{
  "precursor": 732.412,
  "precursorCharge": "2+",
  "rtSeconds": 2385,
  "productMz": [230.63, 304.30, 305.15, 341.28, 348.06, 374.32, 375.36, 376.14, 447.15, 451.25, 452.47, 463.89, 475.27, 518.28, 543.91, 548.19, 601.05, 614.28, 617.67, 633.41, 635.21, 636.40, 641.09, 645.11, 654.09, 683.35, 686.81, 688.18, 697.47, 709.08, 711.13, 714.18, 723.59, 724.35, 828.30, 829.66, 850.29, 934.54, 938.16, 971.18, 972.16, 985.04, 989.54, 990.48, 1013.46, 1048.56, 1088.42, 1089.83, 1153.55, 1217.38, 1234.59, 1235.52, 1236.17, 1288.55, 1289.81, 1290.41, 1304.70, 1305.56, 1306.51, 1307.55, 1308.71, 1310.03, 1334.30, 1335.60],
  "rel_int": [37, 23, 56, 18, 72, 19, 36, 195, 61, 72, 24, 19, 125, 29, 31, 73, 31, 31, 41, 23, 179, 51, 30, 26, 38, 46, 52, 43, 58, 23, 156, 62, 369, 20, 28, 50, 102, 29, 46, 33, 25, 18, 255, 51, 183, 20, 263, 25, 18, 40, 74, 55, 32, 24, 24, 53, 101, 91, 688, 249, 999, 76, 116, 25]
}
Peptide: [+304.2071]-AVC[+57.0215]TNYK[+304.2071], 0.90
PTMs: a TMTpro tag on the N-terminus, carbamidomethylation on C3 and a TMTpro tag on K7
Molecular formula: C52[13C]14H108N12[15N]4O18S
Monoisotopic mass: 1462.8099 Da
Matched intensity: 32%
Cleavages seen: 5 of 6
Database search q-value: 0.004
From protein: Titin (TTN, Q8WZ42)
Protein positions: 33373-33379
Assignments:
ion	m/z
b1	376.14
a2	447.15
y1	451.25
b2	475.27
y2	614.28
b3	635.21
b3 13C	636.40
precursor-H2O++	723.59
b5	850.29
y5	989.54
y5 13C	990.48
b6	1013.46
y6	1088.42

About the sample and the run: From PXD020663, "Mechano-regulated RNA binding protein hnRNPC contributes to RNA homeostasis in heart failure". The sample analysed here came from Homo sapiens. Enzyme used for proteolysis: trypsin. MS/MS on Orbitrap Fusion Lumos, fragmentation by CID. Fragment masses are of low resolution, good to about 0.5 m/z.